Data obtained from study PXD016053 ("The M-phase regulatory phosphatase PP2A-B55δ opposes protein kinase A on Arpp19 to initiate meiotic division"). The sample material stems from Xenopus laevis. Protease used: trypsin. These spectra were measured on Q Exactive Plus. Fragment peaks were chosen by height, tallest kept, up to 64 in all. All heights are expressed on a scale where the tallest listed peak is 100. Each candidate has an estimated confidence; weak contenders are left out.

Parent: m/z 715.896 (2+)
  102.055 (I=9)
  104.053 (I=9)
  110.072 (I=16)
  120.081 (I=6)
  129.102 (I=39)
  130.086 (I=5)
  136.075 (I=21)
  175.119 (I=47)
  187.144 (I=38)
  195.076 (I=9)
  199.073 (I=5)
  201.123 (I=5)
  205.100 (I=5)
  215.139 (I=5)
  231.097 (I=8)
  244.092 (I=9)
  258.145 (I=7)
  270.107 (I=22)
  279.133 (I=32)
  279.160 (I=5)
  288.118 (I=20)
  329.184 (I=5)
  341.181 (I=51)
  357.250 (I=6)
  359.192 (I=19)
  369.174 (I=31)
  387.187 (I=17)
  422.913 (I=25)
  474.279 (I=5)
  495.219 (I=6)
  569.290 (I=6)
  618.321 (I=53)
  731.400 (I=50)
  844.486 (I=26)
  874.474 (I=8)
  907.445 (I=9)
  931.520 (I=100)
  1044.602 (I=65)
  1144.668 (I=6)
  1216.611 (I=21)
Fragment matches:
175.119	y1
618.321	y6
731.400	y7
844.486	y8
931.520	y9
1044.602	y10
231.097	b2
288.118	b3
387.187	b4
270.107	b3-H2O
369.174	b4-H2O
569.290	b6-H2O
102.055	a1
359.192	a4
201.123	int(IS)
258.145	int(TGV)
329.184	int(IGTG)
Leading candidate: ETGVISLIGTGLDR
Probability correct: 0.99
Elemental formula: C61H107N17O22 | Residues whose order the peaks leave open: E1-T2, G9-D13